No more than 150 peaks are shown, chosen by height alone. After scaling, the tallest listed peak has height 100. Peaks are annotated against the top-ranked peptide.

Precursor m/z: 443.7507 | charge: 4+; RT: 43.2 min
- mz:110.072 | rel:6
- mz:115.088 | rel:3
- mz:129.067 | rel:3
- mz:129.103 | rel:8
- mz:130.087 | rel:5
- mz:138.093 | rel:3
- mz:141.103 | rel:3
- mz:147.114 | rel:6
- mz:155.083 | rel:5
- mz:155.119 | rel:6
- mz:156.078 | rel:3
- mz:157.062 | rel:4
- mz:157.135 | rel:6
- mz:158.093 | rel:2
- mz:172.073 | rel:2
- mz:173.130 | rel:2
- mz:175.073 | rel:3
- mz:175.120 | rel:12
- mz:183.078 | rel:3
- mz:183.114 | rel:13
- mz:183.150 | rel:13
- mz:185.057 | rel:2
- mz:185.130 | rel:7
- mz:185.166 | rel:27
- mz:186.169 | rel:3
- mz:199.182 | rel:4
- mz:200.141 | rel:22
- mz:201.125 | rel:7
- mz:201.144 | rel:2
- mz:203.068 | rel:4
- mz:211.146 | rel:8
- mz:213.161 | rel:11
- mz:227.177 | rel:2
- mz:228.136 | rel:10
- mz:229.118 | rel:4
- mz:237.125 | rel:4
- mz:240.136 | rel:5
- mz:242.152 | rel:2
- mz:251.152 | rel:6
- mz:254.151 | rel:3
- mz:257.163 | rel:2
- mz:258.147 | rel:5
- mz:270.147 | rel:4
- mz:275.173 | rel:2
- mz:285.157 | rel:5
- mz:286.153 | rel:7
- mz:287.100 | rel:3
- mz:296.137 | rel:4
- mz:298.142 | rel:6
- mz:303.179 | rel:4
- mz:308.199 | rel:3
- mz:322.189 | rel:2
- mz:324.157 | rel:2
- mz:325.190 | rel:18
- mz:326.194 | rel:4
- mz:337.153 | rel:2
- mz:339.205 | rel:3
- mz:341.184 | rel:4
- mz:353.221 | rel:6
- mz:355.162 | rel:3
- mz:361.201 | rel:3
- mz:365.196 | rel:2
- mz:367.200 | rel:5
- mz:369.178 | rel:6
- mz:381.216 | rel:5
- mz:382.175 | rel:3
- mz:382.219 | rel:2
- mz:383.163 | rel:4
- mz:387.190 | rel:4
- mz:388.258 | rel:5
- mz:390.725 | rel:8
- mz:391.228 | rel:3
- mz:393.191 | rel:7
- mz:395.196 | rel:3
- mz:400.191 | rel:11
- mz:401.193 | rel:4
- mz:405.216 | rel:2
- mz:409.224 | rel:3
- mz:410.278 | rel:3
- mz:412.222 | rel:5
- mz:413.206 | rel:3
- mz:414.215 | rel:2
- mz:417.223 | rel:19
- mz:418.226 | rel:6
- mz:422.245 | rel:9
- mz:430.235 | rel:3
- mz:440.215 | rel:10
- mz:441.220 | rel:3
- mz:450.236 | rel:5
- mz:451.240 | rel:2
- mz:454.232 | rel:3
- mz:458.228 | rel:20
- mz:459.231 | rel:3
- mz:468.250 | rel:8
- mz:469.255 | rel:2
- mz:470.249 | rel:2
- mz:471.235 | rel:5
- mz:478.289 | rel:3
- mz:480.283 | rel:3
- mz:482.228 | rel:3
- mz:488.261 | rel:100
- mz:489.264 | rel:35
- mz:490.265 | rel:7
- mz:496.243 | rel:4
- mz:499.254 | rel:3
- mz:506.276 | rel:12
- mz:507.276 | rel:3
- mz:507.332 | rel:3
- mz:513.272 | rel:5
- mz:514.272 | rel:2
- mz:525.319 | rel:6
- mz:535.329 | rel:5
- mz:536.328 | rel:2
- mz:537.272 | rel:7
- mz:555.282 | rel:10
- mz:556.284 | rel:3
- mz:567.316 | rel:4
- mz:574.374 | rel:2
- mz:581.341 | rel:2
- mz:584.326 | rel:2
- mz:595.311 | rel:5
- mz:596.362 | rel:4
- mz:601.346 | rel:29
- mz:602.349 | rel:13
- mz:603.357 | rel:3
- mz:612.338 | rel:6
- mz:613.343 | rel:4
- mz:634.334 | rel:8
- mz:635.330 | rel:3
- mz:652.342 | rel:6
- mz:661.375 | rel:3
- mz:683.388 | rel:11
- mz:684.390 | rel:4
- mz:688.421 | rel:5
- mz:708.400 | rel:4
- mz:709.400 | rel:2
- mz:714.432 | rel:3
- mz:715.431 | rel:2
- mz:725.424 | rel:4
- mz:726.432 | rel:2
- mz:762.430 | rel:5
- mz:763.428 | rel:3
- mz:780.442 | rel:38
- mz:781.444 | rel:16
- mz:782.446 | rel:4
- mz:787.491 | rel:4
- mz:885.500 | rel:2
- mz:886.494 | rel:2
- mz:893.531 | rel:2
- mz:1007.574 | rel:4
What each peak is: y1 at 147.114 | y2 at 275.173 | y2^2 at 138.093 | y3 at 388.258 | y4 at 525.319 | y5 at 596.362 | y6 at 683.388 | y7 at 780.442 | y7^2 at 390.725 | y8 at 893.531 | y9 at 1007.574 | b2 at 203.068 | b4 at 387.190 | b5 at 458.228 | b6 at 555.282 | y1-H2O at 129.103 | y1-NH3 at 130.087 | y2-H2O at 257.163 | y2-NH3 at 258.147 | y7-H2O at 762.430 | b2-H2O at 185.057 | b3-H2O at 298.142 | b4-H2O at 369.178 | b5-H2O at 440.215 | b6-H2O at 537.272 | a2 at 175.073 | a5 at 430.235 | p^2 at 886.494 | int(AAP) at 240.136 | int(SAH) at 296.137 | int(PPL) at 308.199 | int(AHL) at 322.189 | int(PLN) at 325.190 | int(LAAP) at 353.221 | int(PSAH) at 393.191 | int(SAHL) at 409.224 | int(NLPS) at 412.222 | int(PPLN) at 422.245 | int(PSAHL) at 506.276 | int(PPLNL) at 535.329 | int(PSAHLQ) at 634.334 | immonium H at 110.072 | int(PLN) isotope at 326.194 | y7^2 isotope at 391.228 | b5-H2O isotope at 441.220 | b5 isotope at 459.231 | int(PSAHL) isotope at 507.276 | int(PPLNL) isotope at 536.328 | b6 isotope at 556.284 | y6 isotope at 684.390 | y7-H2O isotope at 763.428 | y7 isotope at 781.444 | y7 2nd isotope at 782.446
Interpretation: N[Deamidated]SLAAPPLNLPSAHLQK - very high, 99%
PTMs: deamidation on N1; Intensity explained: 35%; Protein match: Leucine-rich repeat transmembrane protein FLRT1 (FLRT1, Q9NZU1); Residues: 258-274; Taxon: Homo sapiens

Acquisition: This one is from Homo sapiens. Digestion of the proteins employed trypsin. The spectra were recorded with HCD fragmentation.